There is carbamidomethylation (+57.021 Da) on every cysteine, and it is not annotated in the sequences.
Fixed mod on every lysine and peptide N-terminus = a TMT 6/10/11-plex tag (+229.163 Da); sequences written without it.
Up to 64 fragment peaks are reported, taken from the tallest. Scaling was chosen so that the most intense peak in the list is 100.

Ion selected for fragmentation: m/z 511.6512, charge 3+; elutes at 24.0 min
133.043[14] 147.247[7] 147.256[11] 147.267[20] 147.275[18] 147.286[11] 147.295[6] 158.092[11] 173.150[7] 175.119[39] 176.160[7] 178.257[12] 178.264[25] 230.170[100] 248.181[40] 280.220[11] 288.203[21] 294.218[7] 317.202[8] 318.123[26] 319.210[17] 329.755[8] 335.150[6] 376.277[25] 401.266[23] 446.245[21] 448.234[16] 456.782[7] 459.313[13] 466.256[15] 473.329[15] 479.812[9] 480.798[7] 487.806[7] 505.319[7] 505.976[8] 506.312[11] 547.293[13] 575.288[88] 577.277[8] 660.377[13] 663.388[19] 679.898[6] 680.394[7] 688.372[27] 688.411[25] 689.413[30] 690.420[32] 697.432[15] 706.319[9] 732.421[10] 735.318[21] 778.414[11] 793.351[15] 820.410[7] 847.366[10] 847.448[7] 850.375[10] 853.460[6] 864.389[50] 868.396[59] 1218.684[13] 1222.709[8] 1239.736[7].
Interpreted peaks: [(376.277, "y1 +K"), (732.421, "y4 +NNQ"), (847.448, "y5 +D"), (294.218, "b1++ +K"), (401.266, "b3++ +VD"), (505.976, "p-NH3+++"), (230.170, "whole tag"), (506.312, "p-NH3+++ iso1")]
Ranking:
1. KVDNNQK | very likely
Elemental formula: C58[13C]12H120N15[15N]3O19; Monoisotopic mass: 1531.9291 Da; Error: +1.8 ppm; Matched intensity: 17%; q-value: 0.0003; Neutral mass: 1531.932 Da; Residues the ladder does not order: N4-Q6

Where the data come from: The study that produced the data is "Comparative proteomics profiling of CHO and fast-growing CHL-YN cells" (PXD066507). Material from Cricetulus griseus was analysed. The sample: tmt channels: CHO-K1-IgG cells, CHL-YN-IgG cells, lung tissue (triplicates); fraction: 12. The digestion used trypsin. Tandem mass spectra were obtained on Orbitrap Fusion Lumos by means of HCD fragmentation.